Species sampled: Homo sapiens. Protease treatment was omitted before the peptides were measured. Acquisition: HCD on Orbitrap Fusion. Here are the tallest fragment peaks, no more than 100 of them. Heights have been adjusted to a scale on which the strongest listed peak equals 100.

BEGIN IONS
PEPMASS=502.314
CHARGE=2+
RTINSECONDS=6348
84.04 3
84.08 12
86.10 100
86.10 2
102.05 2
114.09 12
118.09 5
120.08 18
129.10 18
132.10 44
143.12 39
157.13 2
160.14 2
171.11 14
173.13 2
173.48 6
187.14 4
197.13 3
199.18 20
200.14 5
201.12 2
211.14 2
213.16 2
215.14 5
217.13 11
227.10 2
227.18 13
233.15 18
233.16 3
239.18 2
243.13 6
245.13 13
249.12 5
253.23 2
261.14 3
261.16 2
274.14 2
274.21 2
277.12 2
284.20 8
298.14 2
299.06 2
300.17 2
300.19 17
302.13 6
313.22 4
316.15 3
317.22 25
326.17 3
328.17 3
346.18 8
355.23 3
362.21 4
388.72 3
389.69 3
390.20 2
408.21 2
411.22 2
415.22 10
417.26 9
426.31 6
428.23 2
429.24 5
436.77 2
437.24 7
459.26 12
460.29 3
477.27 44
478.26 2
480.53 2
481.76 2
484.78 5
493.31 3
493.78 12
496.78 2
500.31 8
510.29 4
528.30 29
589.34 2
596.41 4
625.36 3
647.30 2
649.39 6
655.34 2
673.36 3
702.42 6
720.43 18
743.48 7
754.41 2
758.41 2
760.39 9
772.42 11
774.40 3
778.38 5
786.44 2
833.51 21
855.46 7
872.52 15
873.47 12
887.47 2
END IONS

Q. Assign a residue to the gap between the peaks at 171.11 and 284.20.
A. Gap 113.09: leucine or isoleucine (L/I), residue mass 113.08.

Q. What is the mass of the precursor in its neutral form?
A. 1002.613 Da, found by subtracting 1.00728 from the m/z and multiplying the difference by 2.

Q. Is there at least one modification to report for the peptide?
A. Nope.

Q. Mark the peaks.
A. y1 132.10; y2 261.14; y3 408.21; y5 649.39; y6 720.43; y7 833.51; y7++ 417.26; b2 171.11; b3 284.20; b4 355.23; b6 596.41; b7 743.48; b8 872.52; b8++ 436.77; y1-H2O 114.09; y2-H2O 243.13; y3-H2O 390.20; y6-H2O 702.42; b5-H2O++ 233.16; a2 143.12; parent-H2O++ 493.31; int(AK) 200.14; int(FE-CO) 249.12; int(IF) 261.16; int(FE) 277.12; int(LAK) 313.22; int(LLAK) 426.31; int(AKIF) 460.29; immonium E-H2O 84.04; immonium K-NH3 84.08; immonium L/I 86.10; immonium E 102.05; immonium F 120.08

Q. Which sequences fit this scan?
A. GLLAKIFEL
Reliability: very high
Next best: nothing close
Likely also present: LLSDVPFTL, 2+, precursor 502.79. Ions: b2 227.18; y2 233.15; b4 429.24; y4 477.27; b5 528.30; b6 625.36; b7 772.42; b8 873.47